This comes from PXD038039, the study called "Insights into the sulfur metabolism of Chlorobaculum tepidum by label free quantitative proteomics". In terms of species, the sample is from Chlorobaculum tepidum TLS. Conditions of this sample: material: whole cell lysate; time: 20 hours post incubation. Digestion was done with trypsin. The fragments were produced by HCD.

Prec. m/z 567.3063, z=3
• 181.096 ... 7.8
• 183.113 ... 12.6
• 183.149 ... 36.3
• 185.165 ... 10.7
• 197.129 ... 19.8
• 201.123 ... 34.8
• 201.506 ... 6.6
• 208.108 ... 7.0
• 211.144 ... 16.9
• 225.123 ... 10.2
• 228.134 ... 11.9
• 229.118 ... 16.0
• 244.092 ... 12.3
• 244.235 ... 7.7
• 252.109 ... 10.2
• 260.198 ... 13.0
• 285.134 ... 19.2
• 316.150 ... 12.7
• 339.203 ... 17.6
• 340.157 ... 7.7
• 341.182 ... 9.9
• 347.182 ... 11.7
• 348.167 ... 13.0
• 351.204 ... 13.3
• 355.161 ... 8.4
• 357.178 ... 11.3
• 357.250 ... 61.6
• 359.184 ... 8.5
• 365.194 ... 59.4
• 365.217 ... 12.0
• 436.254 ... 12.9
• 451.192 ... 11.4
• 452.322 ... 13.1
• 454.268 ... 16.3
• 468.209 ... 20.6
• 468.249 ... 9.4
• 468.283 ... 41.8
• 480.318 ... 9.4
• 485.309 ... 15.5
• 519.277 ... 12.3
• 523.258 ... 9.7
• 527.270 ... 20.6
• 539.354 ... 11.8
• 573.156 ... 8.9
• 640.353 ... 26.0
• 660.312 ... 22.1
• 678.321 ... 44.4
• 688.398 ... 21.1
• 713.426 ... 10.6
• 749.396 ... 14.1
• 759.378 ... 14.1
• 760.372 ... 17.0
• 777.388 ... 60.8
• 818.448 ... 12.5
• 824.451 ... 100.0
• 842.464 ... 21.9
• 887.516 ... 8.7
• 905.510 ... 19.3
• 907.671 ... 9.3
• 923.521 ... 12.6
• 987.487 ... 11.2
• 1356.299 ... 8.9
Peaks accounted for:
| m/z | ion |
|---|---|
| 260.20 | y2+ +IK |
| 357.25 | y3+ +P |
| 485.31 | y4+ +Q |
| 713.43 | y6+ +LD |
| 824.45 | y7+ +E(-h2o) |
| 923.52 | y8+ +V |
| 228.13 | b2+ +IN |
| 365.19 | b3+ +H |
| 678.32 | b6+ +PSE |
| 777.39 | b7+ +V |
| 987.49 | b9+ +VE(-h2o) |
| 468.28 | y4-NH3+ |
| 905.51 | y8-H2O+ |
| 347.18 | b3-H2O+ |
| 348.17 | b3-NH3+ |
| 660.31 | b6-H2O+ |
| 759.38 | b7-H2O+ |
| 749.40 | a7+ |
| 183.15 | internal PI-CO |
| 197.13 | internal E(-h2o)L-CO |
| 201.12 | internal EV-CO |
| 211.14 | internal PI |
| 225.12 | internal E(-h2o)L |
| 229.12 | internal EV |
| 244.09 | internal DQ |
| 252.11 | internal NH |
| 316.15 | internal SEV |
| 339.20 | internal QPI |
| 357.18 | internal LDQ |
| 451.19 | internal HPSE |
| 468.21 | internal E(-h2o)LDQ |
ID: INHPSEVVE(-h2o)LDQPIK
Estimated probability: 75%
Not ruled out: other, 25%
Observed mass: 1698.897 Da